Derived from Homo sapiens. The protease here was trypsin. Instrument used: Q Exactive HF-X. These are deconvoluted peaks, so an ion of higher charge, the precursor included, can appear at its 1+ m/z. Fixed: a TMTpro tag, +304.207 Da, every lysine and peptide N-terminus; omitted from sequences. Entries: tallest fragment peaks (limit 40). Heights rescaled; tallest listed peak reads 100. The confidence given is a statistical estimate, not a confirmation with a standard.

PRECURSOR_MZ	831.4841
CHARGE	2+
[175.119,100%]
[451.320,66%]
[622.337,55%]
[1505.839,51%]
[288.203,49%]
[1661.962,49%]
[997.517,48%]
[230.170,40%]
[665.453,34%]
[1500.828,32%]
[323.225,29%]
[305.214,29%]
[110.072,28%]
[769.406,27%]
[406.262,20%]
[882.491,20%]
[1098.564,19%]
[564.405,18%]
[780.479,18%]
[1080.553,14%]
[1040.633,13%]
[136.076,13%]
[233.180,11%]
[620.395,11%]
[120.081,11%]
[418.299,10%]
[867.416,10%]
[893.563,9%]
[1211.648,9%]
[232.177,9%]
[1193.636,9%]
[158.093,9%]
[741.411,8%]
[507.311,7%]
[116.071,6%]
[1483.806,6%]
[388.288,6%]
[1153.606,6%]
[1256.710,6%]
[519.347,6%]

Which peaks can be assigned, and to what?
451.320 = y1 | 564.405 = y2 | 665.453 = y3 | 780.479 = y4 | 893.563 = y5 | 1040.633 = y6 | 1256.710 = y8 | 406.262 = b1 | 507.311 = b2 | 622.337 = b3 | 769.406 = b4 | 882.491 = b5 | 997.517 = b6 | 1098.564 = b7 | 1211.648 = b8 | 1080.553 = b7-H2O | 1193.636 = b8-H2O | 741.411 = a4 | 1661.962 = prec | 120.081 = immonium F | 305.214 = intact tag

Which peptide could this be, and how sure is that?
1. TTDFLDTIK, probability 99%

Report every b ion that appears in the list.
b1, b2, b3, b4, b5, b6, b7 and b8.